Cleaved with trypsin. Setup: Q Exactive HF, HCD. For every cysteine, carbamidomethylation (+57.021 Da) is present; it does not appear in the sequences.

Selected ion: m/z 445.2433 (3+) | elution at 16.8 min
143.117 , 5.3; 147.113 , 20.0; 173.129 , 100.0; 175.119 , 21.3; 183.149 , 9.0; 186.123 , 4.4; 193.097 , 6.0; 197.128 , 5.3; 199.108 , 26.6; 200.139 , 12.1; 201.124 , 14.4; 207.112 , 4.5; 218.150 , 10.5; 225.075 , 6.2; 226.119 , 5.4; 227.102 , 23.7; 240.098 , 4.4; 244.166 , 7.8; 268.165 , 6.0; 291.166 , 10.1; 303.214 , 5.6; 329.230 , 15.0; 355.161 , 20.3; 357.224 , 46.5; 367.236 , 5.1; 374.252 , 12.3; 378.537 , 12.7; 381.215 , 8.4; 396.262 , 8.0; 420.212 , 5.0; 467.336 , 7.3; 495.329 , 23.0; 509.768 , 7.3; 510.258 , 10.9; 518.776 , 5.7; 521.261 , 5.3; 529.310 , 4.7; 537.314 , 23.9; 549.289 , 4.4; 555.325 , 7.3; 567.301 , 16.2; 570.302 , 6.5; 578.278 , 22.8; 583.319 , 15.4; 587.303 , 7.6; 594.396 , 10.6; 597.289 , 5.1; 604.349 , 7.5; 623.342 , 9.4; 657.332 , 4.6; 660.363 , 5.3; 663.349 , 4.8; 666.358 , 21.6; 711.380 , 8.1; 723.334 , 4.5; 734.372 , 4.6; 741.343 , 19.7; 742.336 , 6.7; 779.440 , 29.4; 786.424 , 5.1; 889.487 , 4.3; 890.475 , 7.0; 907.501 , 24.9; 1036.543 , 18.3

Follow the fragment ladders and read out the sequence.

The precursor m/z of 445.2433 at charge 3+ translates to a neutral mass of 1332.708 Da.

y-ion ladder, read starting at the C-terminus, from H2O plus a proton (19.018):
y1 175.119: +156.101 = R
y2 303.214: +128.095 = K
y3 374.252: +71.038 = A
y4 537.314: +163.062 = Y
y5 666.358: +129.044 = E
y6 779.440: +113.082 = L/I
y7 907.501: +128.061 = Q
y8 1036.543: +129.042 = E
Step from the final y ion to the whole peptide (MH+): 297.17 = residues left unassigned

From these steps alone: <297.17>EQLEYAKR. Mass does not tell L from I, so L stands for either.

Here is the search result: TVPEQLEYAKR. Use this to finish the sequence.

The gap of 297.17 is TVP, calculated 297.169.
Whole peptide: calculated 1332.704 Da, measured 1332.708.

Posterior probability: 99%
Annotated peaks: 173.129 a2, 175.119 y1, 197.128 internal VP, 199.108 internal PE-CO, 200.139 internal AK, 201.124 b2, 227.102 internal PE, 303.214 y2, 355.161 internal PEQ, 357.224 y3-NH3, 374.252 y3, 378.537 y9 3+, 381.215 y6-H2O 2+, 509.768 y8-H2O 2+, 510.258 y8-NH3 2+, 518.776 y8 2+, 537.314 y4, 567.301 y9 2+, 597.289 internal PEQLE, 666.358 y5, 779.440 y6, 889.487 y7-H2O, 890.475 y7-NH3, 907.501 y7, 1036.543 y8